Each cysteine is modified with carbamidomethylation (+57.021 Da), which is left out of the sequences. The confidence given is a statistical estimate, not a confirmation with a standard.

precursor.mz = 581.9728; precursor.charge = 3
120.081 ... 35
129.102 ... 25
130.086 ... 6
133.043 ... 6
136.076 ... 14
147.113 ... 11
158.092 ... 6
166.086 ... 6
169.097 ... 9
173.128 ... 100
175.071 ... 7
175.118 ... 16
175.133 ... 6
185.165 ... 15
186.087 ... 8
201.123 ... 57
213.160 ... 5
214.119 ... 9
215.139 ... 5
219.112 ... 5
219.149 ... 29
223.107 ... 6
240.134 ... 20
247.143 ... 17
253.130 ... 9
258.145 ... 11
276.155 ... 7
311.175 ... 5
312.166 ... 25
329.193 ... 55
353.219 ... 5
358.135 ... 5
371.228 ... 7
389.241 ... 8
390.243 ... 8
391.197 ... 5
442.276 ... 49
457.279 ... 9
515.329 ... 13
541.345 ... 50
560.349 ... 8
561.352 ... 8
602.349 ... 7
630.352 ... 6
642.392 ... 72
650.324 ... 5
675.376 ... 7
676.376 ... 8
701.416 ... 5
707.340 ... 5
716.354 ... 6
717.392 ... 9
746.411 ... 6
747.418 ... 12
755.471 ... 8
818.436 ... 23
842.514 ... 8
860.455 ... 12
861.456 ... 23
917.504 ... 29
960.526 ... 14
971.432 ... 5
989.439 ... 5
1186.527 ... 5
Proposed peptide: EKLENAGCSLTVLPGR
P(correct): 99%
Could also be: nothing close
Error: -1.1 ppm; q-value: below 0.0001; Source protein: Large ribosomal subunit protein uL15/eL18 domain-containing protein (LOC100306183, C6SYC0); Residues: 208-223; Protein's organism: Glycine max; Precursor neutral mass: 1742.897 Da; Residues whose order the peaks leave open: E1-K2, E4-C8, P14-G15
Ion assignments:
- imm C(cam), 133.043
- y_1-NH3, 158.092
- y_1, 175.118
- b_2-H2O, 240.134
- b_2, 258.145
- y_3-NH3, 312.166
- y_3, 329.193
- b_3-H2O, 353.219
- b_3, 371.228
- y_4, 442.276
- y_5, 541.345
- y_6, 642.392
- y_7, 755.471
- y_8, 842.514
- b_9-H2O, 971.432
- b_9, 989.439

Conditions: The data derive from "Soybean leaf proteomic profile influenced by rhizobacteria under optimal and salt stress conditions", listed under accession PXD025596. The sample originates from Glycine max. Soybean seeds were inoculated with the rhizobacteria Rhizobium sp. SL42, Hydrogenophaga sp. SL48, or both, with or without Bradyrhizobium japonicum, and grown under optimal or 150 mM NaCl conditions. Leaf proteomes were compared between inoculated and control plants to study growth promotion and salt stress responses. Sample details: material: leaf; setting: growth chamber, vermiculite; time: 28 days after planting. The enzyme used for digestion was trypsin. MS used: Q Exactive HF.